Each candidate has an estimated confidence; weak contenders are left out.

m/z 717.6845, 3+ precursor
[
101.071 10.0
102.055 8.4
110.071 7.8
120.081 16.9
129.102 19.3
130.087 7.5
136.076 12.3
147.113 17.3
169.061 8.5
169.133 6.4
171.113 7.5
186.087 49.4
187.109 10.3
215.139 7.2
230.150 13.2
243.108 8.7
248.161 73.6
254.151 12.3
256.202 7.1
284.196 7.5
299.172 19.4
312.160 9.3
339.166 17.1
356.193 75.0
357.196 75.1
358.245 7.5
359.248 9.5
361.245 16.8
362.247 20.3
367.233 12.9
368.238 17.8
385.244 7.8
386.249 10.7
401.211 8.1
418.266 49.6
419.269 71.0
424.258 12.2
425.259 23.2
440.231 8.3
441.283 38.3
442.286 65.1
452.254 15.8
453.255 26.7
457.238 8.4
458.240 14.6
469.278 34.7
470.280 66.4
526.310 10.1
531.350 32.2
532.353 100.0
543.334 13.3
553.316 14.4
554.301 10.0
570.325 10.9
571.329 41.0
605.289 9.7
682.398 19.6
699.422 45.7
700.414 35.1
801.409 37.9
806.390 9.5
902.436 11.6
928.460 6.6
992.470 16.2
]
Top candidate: AYK(cm)SELEEQLTPVAEETR
Estimated confidence: very low, 20%
Other possibilities: GGAGPPPC(cam)AC(cam)RTFFRVC(cam)LK (very low, 10%); another sequence or form (medium, 70%)
The evidence is split between these peptides.
Measured neutral mass: 2150.032 Da
Peak assignments for the first candidate: 101.07 (immonium Q), 102.06 (immonium E), 136.08 (immonium Y), 401.21 (y7²⁺), 605.29 (y5), 801.41 (y7)

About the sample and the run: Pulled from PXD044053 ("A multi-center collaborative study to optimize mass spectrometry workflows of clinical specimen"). Species of origin: Homo sapiens. Peptides were generated by digestion with trypsin. Fragment ions were generated by HCD.